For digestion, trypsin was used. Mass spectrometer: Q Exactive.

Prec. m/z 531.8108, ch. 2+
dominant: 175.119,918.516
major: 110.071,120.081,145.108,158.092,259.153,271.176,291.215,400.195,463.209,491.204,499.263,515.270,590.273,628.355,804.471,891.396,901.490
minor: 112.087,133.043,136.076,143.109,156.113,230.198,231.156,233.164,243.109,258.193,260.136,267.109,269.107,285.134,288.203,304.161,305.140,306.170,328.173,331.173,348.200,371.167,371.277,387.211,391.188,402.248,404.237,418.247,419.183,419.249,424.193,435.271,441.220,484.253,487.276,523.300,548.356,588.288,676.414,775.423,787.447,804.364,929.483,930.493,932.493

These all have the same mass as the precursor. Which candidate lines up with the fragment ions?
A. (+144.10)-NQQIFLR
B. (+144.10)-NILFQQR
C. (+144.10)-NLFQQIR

It's A: (+144.10)-NQQIFLR. Matches among the b and y ions: 11 for A, 3 for B and 5 for C.

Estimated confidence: 99%
Marked peaks: {"112.087": "immonium R-NH3", "120.081": "immonium F", "145.108": "whole tag", "158.092": "y1-NH3", "175.119": "y1", "231.156": "a1", "259.153": "b1", "271.176": "y2-NH3", "288.203": "y2", "387.211": "b2", "418.247": "y3-NH3", "435.271": "y3", "487.276": "a3", "515.270": "b3", "523.300": "precursor-NH3²⁺", "548.356": "y4", "628.355": "b4", "676.414": "y5", "775.423": "b5", "787.447": "y6-NH3", "804.471": "y6"}